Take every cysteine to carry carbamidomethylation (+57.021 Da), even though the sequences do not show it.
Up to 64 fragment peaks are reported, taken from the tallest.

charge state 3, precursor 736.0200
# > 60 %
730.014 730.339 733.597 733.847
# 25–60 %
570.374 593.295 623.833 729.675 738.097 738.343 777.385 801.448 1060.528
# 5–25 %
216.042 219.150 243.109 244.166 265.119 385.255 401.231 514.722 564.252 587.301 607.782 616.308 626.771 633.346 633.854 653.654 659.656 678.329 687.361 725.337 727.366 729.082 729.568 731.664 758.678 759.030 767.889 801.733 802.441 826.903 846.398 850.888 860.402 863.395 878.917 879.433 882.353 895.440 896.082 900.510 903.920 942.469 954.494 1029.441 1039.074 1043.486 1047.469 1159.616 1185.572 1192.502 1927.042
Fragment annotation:
- 385.255: y3
- 401.231: y7(2+)
- 570.374: y5
- 725.337: y12-NH3(2+)
- 730.014: precursor-H2O(3+)
- 730.339: precursor-NH3(3+)
- 733.847: y12(2+)
- 777.385: y13(2+)
- 801.448: y7
- 826.903: y14(2+)
- 882.353: b7-H2O
- 895.440: y15(2+)
- 900.510: y8
- 1029.441: b8-H2O
- 1060.528: y9
- 1159.616: y10
Assignment: Q[+0.9840]TWHVSCFVCVACGKPIR
Confidence: moderate
Competing matches: QTWHVSCFVCVACGKPIR picked at isotope +1 (very low)
Deamidation and a 13C precursor both add about 1 Da.
Species: Homo sapiens

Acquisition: Species sampled: Homo sapiens. Experimental condition: strain: U87 glioma cell line; genotype: EGFRvIII mutant; treatment: erlotinib; extract: phosphotyrosine immunoprecipitation. Proteolysis was carried out with trypsin. Acquired with HCD fragmentation.